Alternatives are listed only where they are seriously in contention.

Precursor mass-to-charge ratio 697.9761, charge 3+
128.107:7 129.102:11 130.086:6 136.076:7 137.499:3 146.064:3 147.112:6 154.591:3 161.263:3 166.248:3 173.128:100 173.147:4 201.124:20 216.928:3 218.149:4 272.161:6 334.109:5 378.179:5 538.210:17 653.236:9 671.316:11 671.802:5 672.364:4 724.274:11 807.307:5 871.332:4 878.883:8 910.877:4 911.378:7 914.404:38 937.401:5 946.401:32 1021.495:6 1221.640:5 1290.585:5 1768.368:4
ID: TVATLRETYGEM[Oxidation]ADC[Carbamidomethyl]C[Carbamidomethyl]AK (prob. 90%)
Error: -0.3 ppm
Backbone bonds with an ion: 8 of 17
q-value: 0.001
Species: Homo sapiens
Precursor neutral mass: 2090.906 Da
Cleavage: one end was not made by the enzyme
Stretches of unproven order: T1-V2, T4-M12
Labelled peaks:
128.107 7 unknown
129.102 11 y1-H2O
130.086 6 y1-NH3
136.076 7 Y immonium
137.499 3 unknown
146.064 3 unknown
147.112 6 y1
154.591 3 unknown
161.263 3 unknown
166.248 3 unknown
173.128 100 a2
173.147 4 unknown
201.124 20 b2
216.928 3 unknown
218.149 4 y2
272.161 6 b3
334.109 5 internal-GEM[Oxidation]
378.179 5 y3
538.210 17 y4
653.236 9 y5
671.316 11 unknown
671.802 5 unknown
672.364 4 unknown
724.274 11 y6
807.307 5 y7-CH4SO
871.332 4 unknown
878.883 8 y15-CH4SO²⁺
910.877 4 y15²⁺
911.378 7 y15²⁺ iso1
914.404 38 y16-CH4SO²⁺
937.401 5 y16-H2O²⁺
946.401 32 y16²⁺
1021.495 6 unknown
1221.640 5 unknown
1290.585 5 unknown
1768.368 4 unknown

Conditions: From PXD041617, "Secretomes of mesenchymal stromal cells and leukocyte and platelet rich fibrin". The sample material stems from Homo sapiens. Protein digestion was performed with trypsin. Fragmentation: HCD; instrument: LTQ Orbitrap Elite.